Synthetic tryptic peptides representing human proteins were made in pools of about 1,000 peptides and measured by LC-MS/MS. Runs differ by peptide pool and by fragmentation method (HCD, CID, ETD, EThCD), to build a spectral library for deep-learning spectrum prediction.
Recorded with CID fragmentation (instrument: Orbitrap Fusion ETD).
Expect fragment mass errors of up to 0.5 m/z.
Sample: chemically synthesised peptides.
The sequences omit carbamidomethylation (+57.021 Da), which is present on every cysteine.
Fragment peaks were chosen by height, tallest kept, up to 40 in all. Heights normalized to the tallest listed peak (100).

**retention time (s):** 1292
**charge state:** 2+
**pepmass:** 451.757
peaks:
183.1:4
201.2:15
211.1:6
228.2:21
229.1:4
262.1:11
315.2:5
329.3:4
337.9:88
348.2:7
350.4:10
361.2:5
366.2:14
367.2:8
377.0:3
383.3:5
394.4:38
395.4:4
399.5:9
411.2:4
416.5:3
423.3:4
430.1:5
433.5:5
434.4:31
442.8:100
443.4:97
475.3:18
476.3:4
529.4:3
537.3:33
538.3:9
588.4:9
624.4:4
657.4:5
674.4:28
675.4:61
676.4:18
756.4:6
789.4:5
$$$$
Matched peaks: b2-17 = 211.1 | b2 = 228.2 | y2 = 262.1 | b3 = 315.2 | y3 = 361.2 | b4-17 = 411.2 | precursor-18^2 = 442.8 | y4 = 475.3 | y4+i = 476.3 | y5 = 588.4 | b6-17 = 624.4 | y6-18 = 657.4 | y6 = 675.4 | y6+i = 676.4 | y7 = 789.4
Leading candidate: LNSLNVSR [99%]
Residues the ladder does not order: S7-R8